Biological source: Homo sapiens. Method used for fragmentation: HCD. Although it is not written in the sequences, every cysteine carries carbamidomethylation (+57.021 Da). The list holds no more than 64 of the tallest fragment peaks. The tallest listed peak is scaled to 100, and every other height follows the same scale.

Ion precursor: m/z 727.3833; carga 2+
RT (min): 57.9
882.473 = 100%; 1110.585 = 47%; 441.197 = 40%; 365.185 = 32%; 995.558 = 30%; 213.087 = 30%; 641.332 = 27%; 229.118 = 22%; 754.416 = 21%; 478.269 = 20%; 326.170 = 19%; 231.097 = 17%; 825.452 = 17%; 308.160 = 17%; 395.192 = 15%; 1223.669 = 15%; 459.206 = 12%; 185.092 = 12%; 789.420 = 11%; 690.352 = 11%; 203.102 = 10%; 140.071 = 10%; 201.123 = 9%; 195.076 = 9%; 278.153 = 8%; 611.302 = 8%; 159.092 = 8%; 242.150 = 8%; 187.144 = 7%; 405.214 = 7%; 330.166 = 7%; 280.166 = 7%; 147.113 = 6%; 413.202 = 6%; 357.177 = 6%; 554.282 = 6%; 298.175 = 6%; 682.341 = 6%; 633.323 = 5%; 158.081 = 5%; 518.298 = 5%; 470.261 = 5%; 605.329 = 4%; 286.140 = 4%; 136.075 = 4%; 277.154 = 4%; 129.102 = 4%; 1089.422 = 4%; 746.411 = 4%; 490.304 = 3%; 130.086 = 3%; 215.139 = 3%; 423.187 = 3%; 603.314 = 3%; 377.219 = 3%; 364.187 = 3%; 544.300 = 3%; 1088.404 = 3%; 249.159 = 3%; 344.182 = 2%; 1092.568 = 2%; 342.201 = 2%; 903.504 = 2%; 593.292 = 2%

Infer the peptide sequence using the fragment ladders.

With m/z 727.3833 and charge 2+, the precursor has a neutral mass of 1452.752 Da.

y ladder, starting at 19.018 for water plus a proton, read from the C-terminus:
y1 147.113: +128.095 = K
y2 278.153: +131.040 = M
y3 365.185: +87.032 = S
y4 478.269: +113.084 = L/I
y5 641.332: +163.063 = Y
y6 754.416: +113.084 = L/I
y7 825.452: +71.036 = A
y8 882.473: +57.021 = G
y9 995.558: +113.085 = L/I
y10 1110.585: +115.027 = D
y11 1223.669: +113.084 = L/I
Gap between the last y ion and the whole peptide (MH+): 230.09 = possibly E + T, or M + V

b ladder, read from the N-terminal end, beginning with a proton (1.007):
b2 231.097: +230.090 = possibly E + T, or M + V
b3 344.182: +113.085 = L/I
b4 459.206: +115.024 = D

Combined: [230.090]LDLGALYLSMK. These steps give only the mass of each gap. Any L could be I.

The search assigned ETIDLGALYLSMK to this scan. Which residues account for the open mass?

ET weighs 230.090, for the gap of 230.090.
Its calculated mass is 1452.753 Da, and the precursor gives 1452.752.

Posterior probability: 99%
Labelled peaks:
y(1)-H2O	129.102
y(1)-NH3	130.086
Imm-Y	136.075
y(1)	147.113
int(TI-CO)	187.144
int(LS)	201.123
a(2)	203.102
b(2)-H2O	213.087
int(TI)	215.139
int(ID)	229.118
b(2)	231.097
int(LGA)	242.150
int(LY-CO)	249.159
int(LY)	277.154
y(2)	278.153
int(DLG)	286.140
b(3)-H2O	326.170
int(TID)	330.166
int(IDL)	342.201
b(3)	344.182
int(DLGA)	357.177
int(YLS)	364.187
y(3)	365.185
int(GALY)	405.214
b(4)-H2O	441.197
b(4)	459.206
y(4)	478.269
b(5)-H2O	554.282
b(6)-H2O	611.302
y(5)	641.332
b(7)-H2O	682.341
y(6)	754.416
y(7)	825.452
y(8)	882.473
y(9)	995.558
y(10)-H2O	1092.568
y(10)	1110.585
y(11)	1223.669